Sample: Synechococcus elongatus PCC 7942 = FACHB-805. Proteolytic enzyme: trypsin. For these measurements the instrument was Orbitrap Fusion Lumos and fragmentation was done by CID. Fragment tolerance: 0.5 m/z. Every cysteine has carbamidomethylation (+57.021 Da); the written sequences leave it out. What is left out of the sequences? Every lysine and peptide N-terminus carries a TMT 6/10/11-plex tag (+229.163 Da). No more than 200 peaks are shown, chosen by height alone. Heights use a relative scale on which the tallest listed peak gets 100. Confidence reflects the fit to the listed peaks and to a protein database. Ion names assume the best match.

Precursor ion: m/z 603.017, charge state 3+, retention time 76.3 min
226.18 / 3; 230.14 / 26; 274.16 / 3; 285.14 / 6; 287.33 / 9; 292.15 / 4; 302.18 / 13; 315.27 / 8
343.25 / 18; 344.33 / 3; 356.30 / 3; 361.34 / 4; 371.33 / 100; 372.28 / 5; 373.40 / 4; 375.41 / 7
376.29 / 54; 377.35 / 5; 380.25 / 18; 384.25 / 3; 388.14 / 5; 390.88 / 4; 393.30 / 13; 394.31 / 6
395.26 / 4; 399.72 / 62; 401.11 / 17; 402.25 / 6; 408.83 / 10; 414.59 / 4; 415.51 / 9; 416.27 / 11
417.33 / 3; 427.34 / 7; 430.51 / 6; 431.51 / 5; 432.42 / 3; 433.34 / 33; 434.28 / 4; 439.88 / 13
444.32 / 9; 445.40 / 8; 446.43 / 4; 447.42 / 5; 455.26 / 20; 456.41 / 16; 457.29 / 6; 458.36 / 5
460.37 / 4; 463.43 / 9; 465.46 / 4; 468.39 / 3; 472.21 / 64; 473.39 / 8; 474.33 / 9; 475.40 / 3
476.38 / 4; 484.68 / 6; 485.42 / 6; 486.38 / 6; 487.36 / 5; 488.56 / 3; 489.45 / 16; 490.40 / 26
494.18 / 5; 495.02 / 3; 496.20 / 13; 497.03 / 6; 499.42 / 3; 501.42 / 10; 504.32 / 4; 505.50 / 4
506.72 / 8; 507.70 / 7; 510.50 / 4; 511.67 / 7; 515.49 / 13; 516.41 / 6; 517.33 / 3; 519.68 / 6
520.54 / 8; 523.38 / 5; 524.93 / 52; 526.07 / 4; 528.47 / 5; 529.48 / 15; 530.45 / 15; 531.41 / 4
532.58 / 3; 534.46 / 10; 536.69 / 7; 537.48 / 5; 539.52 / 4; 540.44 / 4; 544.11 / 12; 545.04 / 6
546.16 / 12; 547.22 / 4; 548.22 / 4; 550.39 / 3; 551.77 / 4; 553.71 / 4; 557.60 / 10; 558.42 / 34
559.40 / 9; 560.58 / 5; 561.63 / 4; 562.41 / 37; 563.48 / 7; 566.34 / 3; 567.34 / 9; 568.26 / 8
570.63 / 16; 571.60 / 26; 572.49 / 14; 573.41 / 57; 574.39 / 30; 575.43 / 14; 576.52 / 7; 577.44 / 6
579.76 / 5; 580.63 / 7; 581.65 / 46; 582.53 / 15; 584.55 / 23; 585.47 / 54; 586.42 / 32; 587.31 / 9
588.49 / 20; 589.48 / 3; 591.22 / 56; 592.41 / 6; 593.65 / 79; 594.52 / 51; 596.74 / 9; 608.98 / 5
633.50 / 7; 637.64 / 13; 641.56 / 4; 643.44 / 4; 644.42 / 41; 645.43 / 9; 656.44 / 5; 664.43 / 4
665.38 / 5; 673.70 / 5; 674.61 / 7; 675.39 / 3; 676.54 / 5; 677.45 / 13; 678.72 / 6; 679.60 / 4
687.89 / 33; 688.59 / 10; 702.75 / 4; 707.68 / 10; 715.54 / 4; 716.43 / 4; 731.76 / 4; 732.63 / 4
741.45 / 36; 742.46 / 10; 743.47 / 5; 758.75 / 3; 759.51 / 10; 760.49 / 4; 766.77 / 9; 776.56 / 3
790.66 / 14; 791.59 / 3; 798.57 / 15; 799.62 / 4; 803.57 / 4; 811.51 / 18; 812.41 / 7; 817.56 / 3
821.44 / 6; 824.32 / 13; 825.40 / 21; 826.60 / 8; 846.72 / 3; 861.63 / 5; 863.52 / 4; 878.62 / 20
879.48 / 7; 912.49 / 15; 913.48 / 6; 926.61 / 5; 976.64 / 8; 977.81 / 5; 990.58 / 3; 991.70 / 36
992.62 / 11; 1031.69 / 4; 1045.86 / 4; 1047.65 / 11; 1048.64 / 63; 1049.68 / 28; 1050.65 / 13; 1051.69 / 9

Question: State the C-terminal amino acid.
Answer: K, that is, lysine.

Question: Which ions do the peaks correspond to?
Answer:
376.29: y1
377.35: y1+i
408.83: y7^2
416.27: y2-NH3
417.33: y2-NH3+i
433.34: y2
434.28: y2+i
460.37: b2
524.93: b8^2
534.46: y3
567.34: y10^2
573.41: b3 or b9^2
591.22: y4
592.41: y4+i
637.64: b11^2
687.89: b12^2
759.51: y6
760.49: y6+i
878.62: b6
879.48: b6+i
991.70: b7
992.62: b7+i
1048.64: b8
1049.68: b8+i

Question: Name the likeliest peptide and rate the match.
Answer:
1. ETLTFGLGPAGTGK 99%